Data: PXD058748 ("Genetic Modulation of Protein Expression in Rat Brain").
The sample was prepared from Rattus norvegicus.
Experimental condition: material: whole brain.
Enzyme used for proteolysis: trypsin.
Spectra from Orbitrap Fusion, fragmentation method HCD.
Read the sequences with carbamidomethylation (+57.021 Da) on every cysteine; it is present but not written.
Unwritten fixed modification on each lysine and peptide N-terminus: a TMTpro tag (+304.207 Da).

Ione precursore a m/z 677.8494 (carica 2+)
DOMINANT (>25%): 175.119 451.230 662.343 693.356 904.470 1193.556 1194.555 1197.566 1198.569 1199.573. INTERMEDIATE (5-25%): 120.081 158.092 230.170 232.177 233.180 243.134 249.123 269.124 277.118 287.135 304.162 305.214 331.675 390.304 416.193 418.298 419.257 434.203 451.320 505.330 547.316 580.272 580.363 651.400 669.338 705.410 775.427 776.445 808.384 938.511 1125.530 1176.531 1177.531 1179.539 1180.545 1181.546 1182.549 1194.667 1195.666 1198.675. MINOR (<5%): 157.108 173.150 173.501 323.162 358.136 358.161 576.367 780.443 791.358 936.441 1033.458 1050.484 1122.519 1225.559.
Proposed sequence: NQDLEFER - secure
Precursor mass error: -0.5 ppm
Protein match: Cytoplasmic aconitate hydratase (Aco1, Q63270)
Protein positions: 142-149
Species: Rattus norvegicus
Residues the ladder does not order: none
Interpreted peaks: immonium F at 120.081 | y1-H2O at 157.108 | y1-NH3 at 158.092 | y1 at 175.119 | int. LE at 243.134 | int. EF-CO at 249.123 | int. EF at 277.118 | y2-NH3 at 287.135 | y2 at 304.162 | whole tag at 305.214 | int. DLE at 358.161 | b1 at 419.257 | y3-NH3 at 434.203 | y3 at 451.230 | b2 at 547.316 | y4 at 580.272 | b3 at 662.343 | p-NH3++ at 669.338 | y5 at 693.356 | b4 at 775.427 | y6-NH3 at 791.358 | y6 at 808.384 | b5 at 904.470 | y7 at 936.441